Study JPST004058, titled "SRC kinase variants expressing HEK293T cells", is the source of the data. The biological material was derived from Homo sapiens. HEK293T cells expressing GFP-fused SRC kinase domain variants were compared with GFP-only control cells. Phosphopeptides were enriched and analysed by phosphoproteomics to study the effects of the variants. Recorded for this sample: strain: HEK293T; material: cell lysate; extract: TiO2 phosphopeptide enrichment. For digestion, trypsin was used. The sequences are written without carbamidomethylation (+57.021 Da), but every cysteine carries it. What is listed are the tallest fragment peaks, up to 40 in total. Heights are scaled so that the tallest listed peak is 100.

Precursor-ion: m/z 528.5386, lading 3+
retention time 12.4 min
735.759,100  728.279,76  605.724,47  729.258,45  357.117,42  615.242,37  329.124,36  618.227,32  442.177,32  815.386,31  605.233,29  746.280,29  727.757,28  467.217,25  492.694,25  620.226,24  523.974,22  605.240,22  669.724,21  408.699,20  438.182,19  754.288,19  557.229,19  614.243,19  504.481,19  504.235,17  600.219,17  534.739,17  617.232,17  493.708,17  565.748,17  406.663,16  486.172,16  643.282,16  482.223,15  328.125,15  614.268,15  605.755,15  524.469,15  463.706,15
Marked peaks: 618.227 [y4] | 746.280 [y5] | 442.177 [y6^2] | 492.694 [y7^2] | 614.243 [y9^2] | 735.759 [y10^2] | 357.117 [b2] | 669.724 [b9^2] | 600.219 [y4-H2O] | 728.279 [y5-H2O] | 729.258 [y5-NH3] | 605.240 [y9-H2O^2] | 605.724 [y9-NH3^2] | 329.124 [a2]
Rank 1: LY(+79.97)QDTHQEY(+79.97)AR
Confidence in the match: near certain
Modifications: phosphorylation on Y2 and phosphorylation on Y9; Monoisotopic mass: 1582.5855 Da; Precursor mass error: +5.4 ppm; Matched intensity: 51%; Backbone bonds with an ion: 7 of 10; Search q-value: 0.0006; Protein: Little elongation complex subunit 1 (ICE1, Q9Y2F5); Organism: Homo sapiens